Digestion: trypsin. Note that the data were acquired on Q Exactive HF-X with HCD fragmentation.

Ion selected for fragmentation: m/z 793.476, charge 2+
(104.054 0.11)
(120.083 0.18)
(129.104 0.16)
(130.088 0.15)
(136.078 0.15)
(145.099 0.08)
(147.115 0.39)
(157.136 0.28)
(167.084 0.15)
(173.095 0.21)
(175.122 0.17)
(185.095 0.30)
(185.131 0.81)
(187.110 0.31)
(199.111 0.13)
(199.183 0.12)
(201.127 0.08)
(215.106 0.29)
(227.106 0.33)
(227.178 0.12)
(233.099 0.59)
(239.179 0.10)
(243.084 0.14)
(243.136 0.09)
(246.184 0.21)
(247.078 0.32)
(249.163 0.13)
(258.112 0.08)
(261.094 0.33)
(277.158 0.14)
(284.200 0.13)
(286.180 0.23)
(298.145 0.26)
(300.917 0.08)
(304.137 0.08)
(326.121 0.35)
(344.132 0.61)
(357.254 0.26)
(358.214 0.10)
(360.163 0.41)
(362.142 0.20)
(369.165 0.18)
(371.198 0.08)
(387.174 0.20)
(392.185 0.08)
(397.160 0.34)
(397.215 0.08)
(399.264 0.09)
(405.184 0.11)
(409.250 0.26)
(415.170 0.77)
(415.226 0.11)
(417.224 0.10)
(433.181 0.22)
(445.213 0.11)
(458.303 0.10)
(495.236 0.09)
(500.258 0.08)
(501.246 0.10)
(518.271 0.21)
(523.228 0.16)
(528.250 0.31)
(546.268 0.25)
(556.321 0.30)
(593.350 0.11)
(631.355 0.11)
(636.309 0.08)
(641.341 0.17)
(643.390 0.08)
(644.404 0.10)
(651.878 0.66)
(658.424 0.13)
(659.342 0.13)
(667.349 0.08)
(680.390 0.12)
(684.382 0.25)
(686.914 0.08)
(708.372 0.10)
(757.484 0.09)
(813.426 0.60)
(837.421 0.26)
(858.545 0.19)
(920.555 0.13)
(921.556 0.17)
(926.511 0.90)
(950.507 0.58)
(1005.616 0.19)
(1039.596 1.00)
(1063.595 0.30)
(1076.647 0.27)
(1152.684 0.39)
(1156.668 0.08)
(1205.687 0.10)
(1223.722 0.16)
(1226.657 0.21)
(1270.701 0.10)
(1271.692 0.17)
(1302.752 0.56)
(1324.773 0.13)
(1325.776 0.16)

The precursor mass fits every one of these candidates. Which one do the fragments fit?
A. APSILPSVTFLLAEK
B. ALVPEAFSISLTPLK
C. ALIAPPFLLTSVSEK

B.

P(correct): 99%
Peak labels:
147.115  y1
357.254  y3
458.303  y4
658.424  y6
858.545  y8
1005.616  y9
1076.647  y10
1205.687  y11
1302.752  y12
651.878  y12++
185.131  b2
284.200  b3
129.104  y1-H2O
130.088  y1-NH3
157.136  a2
120.083  imm F
Likely also present: EMTALLIEQFYVK (2+, m/z 792.93): y2 246.184, b2 261.094, b3 362.142, y3 409.250, b4 433.181, b5 546.268, y4 556.321, y5 684.382, y6 813.426, y7 926.511, y8 1039.596, y9 1152.684, y10 1223.722, y11 1324.773